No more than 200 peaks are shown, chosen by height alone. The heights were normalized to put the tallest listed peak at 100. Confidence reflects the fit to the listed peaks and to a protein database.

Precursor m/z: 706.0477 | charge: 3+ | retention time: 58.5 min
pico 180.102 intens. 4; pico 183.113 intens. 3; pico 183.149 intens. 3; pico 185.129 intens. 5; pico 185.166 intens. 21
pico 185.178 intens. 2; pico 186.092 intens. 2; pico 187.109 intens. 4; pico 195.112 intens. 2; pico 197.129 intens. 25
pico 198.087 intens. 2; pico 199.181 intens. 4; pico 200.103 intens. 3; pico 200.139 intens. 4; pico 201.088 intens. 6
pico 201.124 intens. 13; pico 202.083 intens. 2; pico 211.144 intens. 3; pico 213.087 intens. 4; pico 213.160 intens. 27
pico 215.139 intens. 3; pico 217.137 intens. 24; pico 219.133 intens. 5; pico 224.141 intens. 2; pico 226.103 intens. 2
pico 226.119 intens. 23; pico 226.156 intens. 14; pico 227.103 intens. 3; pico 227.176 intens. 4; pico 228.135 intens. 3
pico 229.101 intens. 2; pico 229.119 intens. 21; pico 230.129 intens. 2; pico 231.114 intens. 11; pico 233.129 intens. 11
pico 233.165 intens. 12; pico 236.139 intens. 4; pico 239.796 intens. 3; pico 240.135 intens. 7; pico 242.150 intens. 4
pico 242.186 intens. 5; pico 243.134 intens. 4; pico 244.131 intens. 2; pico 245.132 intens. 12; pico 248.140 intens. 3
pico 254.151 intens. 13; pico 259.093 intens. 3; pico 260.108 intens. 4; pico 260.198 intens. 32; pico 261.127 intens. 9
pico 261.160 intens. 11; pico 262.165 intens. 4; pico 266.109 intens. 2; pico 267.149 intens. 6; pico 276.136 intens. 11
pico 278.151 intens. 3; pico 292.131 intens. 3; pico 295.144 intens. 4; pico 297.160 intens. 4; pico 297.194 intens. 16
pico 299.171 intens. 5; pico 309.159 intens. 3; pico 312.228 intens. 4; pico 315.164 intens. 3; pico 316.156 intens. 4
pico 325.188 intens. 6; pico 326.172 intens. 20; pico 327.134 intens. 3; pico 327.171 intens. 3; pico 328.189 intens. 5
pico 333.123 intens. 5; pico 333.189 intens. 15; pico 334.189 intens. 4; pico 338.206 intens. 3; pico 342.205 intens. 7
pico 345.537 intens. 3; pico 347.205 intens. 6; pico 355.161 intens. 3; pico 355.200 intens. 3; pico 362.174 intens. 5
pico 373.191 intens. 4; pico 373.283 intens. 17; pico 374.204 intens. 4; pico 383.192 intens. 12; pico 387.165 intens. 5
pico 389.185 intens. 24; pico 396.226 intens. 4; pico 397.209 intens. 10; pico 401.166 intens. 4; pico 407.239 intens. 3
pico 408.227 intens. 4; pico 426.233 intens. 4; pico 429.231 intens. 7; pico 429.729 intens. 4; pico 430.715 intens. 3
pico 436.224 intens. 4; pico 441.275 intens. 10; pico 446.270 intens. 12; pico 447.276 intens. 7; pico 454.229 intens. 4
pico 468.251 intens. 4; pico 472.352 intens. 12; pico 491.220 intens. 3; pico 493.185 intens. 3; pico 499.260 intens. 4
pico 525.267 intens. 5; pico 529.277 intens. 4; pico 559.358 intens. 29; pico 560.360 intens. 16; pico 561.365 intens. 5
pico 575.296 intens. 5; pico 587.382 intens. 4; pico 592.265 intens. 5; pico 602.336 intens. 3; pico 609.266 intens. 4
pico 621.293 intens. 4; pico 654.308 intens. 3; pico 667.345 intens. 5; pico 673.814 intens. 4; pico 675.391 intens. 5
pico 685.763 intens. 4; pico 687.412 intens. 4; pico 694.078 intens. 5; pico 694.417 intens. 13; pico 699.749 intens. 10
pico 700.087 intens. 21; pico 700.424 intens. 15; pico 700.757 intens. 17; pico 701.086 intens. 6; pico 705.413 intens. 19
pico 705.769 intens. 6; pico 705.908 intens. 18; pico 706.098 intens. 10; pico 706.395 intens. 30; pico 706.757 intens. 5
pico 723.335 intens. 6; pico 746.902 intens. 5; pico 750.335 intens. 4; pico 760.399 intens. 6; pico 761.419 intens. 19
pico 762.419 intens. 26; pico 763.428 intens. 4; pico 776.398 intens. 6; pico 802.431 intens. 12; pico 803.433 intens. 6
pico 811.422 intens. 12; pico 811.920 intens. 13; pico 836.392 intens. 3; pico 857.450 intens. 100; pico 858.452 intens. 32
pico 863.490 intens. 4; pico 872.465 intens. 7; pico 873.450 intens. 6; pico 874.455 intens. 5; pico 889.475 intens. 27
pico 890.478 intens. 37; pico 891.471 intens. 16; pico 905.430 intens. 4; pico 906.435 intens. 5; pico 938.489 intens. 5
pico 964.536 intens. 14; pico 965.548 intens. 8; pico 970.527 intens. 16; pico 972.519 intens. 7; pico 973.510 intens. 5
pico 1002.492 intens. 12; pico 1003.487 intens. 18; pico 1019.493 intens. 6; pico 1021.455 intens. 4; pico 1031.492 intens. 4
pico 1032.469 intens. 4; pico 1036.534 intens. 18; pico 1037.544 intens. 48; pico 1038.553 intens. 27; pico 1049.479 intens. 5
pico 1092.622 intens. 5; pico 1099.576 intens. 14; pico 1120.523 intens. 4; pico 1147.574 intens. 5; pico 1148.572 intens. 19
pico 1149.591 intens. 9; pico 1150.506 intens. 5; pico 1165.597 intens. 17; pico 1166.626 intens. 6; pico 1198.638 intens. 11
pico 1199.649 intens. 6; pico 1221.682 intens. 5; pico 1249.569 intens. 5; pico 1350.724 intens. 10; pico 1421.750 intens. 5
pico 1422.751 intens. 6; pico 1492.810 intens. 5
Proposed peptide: VAAGPVEAAEEKTEFDVILK
P(correct): 0.90
Next best: none found
Backbone bonds with an ion: 15 of 19 | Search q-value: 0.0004 | Measured neutral mass: 2115.121 Da | Cleavage: one end was not made by the enzyme
Assigned peaks:
  224.141 b3-H2O
  242.150 b3
  242.186 y2-H2O
  260.198 y2
  299.171 b4
  373.283 y3
  396.226 b5
  472.352 y4
  587.382 y5
  602.336 y10-H2O++
  667.345 y11-NH3++
  746.902 y13++
  811.422 y14++
  811.920 y14++ isotope
  863.490 y7
  964.536 y8
  965.548 y8 isotope
  1092.622 y9
  1221.682 y10
  1350.724 y11
  1421.750 y12
  1422.751 y12 isotope
  1492.810 y13

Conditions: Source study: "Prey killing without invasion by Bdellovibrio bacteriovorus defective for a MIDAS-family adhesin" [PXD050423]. Sample conditions: organism: Escherichia coli prey with Bdellovibrio bacteriovorus predator; strain: B. bacteriovorus HD100 Δbd0875 on E. coli S17-1; material: empty bdelloplasts enriched by Percoll gradient; genotype: predator deletion of bd0875 (MIDAS adhesin). The peptides result from digestion with trypsin. The spectra come from Q Exactive, and fragmentation was by HCD.